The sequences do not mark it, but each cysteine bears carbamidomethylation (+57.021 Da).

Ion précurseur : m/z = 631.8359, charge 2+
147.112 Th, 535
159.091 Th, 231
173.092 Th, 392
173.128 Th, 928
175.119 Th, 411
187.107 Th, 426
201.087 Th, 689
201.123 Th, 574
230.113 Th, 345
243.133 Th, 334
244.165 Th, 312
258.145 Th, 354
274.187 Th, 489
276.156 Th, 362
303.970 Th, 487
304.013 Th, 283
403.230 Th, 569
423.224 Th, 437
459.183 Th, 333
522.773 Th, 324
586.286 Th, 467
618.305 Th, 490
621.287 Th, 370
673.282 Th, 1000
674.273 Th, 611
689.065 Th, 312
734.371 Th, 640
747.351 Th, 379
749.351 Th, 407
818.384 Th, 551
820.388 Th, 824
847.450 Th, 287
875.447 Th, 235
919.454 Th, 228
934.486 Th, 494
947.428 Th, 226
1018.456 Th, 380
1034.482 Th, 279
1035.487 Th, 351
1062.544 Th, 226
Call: SLQSILDDFPK
Certainty: confident
Formula: C57H91N13O19; Calculated monoisotopic mass: 1261.6554 Da; Matched intensity: 27%; Species: Bos taurus; Observed mass: 1261.657 Da
Peaks accounted for: 147.112 y1 | 244.165 y2 | 621.287 y5 | 734.371 y6 | 847.450 y7 | 934.486 y8 | 1062.544 y9 | 201.123 b2 | 522.773 y9-H2O²⁺ | 173.128 a2
Likely co-fragmented peptide: TQNDVDIADVAYYFEK [z=3] - 230.113 b2 | 276.156 y2 | 423.224 y3 | 459.183 b4 | 586.286 y4 | 673.282 b6 | 749.351 y5 | 820.388 y6 | 919.454 y7 | 1034.482 y8

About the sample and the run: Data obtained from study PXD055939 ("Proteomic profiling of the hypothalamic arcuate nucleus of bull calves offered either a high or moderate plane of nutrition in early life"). organism=Bos taurus. Experimental condition: material: hypothalamic arcuate nucleus. Enzyme: trypsin. Mass spectrometer Q Exactive HF, fragmentation HCD.